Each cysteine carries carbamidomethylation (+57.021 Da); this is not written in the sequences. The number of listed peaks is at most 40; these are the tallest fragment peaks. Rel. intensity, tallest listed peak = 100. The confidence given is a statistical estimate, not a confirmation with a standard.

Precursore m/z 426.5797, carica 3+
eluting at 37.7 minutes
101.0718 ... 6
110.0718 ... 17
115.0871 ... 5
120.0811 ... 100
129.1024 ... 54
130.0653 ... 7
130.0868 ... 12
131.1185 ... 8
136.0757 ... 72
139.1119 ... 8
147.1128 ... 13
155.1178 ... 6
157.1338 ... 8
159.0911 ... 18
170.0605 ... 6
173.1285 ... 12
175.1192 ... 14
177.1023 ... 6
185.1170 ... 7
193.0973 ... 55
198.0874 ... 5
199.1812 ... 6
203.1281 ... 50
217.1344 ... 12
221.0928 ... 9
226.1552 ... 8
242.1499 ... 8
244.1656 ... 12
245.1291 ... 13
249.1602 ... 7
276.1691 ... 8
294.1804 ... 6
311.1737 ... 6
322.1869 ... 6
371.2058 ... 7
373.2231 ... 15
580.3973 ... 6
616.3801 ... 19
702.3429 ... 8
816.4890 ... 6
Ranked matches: {"GYIQSLPFKPK": "high"}
Molecular formula: C62H96N14O15; Precursor error: -0.5 ppm; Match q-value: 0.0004; Taxon: Elysia crispata; Observed mass: 1276.717 Da; Order not fixed by the main ion series: G1-Y2, I3-Q4, S5-L6, P7-K9
Peak identities:
101.0718 ... 6 Q immonium
110.0718 ... 17 ?
115.0871 ... 5 ?
120.0811 ... 100 F immonium
129.1024 ... 54 y(1)-H2O
130.0653 ... 7 ?
130.0868 ... 12 y(1)-NH3
131.1185 ... 8 ?
136.0757 ... 72 Y immonium
139.1119 ... 8 ?
147.1128 ... 13 y(1)
155.1178 ... 6 ?
157.1338 ... 8 ?
159.0911 ... 18 ?
170.0605 ... 6 ?
173.1285 ... 12 ?
175.1192 ... 14 ?
177.1023 ... 6 ?
185.1170 ... 7 ?
193.0973 ... 55 a(2)
198.0874 ... 5 ?
199.1812 ... 6 ?
203.1281 ... 50 ?
217.1344 ... 12 int(PF-CO)
221.0928 ... 9 b(2)
226.1552 ... 8 y(2)-H2O
242.1499 ... 8 int(IQ)
244.1656 ... 12 y(2)
245.1291 ... 13 int(PF)
249.1602 ... 7 ?
276.1691 ... 8 int(FK)
294.1804 ... 6 ?
311.1737 ... 6 ?
322.1869 ... 6 ?
371.2058 ... 7 ?
373.2231 ... 15 int(PFK)
580.3973 ... 6 ?
616.3801 ... 19 y(5)
702.3429 ... 8 ?
816.4890 ... 6 y(7)

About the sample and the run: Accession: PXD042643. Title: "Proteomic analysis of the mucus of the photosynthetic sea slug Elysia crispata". The specimen is from Elysia crispata. Enzyme: trypsin. Acquired on Q Exactive with HCD.